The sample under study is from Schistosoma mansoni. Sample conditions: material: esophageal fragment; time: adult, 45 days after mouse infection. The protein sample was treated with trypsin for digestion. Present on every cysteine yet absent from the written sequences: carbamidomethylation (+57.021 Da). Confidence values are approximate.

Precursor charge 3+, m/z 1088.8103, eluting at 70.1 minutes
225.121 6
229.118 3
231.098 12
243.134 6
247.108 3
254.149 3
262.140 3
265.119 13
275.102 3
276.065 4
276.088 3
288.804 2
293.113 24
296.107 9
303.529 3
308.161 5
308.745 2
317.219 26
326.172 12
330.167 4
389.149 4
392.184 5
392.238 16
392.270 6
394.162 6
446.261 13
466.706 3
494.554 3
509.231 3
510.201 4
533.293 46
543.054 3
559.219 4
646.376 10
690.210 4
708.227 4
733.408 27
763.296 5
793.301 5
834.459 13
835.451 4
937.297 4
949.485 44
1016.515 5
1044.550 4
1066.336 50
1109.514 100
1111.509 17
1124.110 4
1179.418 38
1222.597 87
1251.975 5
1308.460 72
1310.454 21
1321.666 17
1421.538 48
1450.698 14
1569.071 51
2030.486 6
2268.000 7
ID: CYCSHGGDEIELTEYEVLCDTSLSELGK
Confidence: confident, 99%
Alternatives: none
Modified residues: only the fixed ones | Molecular formula: C136H210N34O53S3 | Precursor error: +4.5 ppm | Explained intensity: 76% | Bonds covered: 17 of 27 | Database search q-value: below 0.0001 | Observed mass: 3263.409 Da
Assigned peaks:
* 229.118 = int EV
* 231.098 = int TE
* 243.134 = int EI
* 265.119 = int EY-CO
* 275.102 = int EY-H2O
* 276.065 = int CD
* 293.113 = int EY
* 296.107 = a2
* 317.219 = y3
* 330.167 = int LSE
* 389.149 = int LCD
* 392.184 = int YEV
* 394.162 = int TEY
* 446.261 = y4
* 533.293 = y5
* 646.376 = y6
* 690.210 = b5-H2O
* 708.227 = b5
* 733.408 = y7
* 834.459 = y8
* 937.297 = b8
* 949.485 = y9
* 1066.336 = b9
* 1109.514 = y10
* 1179.418 = b10
* 1222.597 = y11
* 1308.460 = b11
* 1321.666 = y12
* 1421.538 = b12
* 1450.698 = y13